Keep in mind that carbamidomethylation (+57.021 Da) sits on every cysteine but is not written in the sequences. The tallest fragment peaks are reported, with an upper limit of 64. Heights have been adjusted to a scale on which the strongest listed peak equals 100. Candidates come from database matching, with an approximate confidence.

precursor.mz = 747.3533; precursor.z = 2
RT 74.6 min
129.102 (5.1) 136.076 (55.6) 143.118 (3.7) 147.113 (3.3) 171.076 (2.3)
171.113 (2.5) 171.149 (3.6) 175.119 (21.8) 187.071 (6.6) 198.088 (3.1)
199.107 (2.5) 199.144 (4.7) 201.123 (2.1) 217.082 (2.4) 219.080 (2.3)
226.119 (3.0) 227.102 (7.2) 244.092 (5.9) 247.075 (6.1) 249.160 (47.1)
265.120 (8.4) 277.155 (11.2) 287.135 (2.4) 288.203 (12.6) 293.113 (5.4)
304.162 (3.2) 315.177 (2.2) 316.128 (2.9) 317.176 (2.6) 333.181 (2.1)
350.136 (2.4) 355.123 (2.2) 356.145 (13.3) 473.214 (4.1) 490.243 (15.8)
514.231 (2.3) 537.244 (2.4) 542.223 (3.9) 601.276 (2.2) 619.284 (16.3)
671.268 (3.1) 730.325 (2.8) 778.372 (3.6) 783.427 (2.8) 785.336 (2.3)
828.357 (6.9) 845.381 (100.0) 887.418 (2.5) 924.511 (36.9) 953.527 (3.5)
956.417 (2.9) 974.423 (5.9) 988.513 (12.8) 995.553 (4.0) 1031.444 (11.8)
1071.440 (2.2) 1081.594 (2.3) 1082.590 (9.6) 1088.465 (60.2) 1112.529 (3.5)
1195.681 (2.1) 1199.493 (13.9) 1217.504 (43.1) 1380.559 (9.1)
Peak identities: y1 (175.119), a2 (219.080), b2 (247.075), y2 (288.203), y6 (778.372), y8-CH4SO (924.511), y8 (988.513), y9-CH4SO (995.553), y10-CH4SO (1082.590)
Proposed sequence: MDTSAPLEM[Oxidation]VDLR (prob. 0.98)
Molecular formula: C61H104N16O23S2 | Theoretical neutral mass: 1492.6902 Da | Error: +1.3 ppm | Source protein: MPN domain-containing protein (g.22232, A0A1B6G315) | Precursor neutral mass: 1492.692 Da

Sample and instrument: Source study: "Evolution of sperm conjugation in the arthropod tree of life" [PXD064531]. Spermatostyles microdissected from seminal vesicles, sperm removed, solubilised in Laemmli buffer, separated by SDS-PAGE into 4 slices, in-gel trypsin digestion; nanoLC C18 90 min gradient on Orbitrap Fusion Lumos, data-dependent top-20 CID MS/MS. The sample: organism: Cuerna striata; material: spermatostyles (pooled from several males); extract: SDS-PAGE gel slice, in-gel tryptic digest; fraction: gel slice 3. enzyme=trypsin. Spectrometer: Orbitrap Fusion Lumos.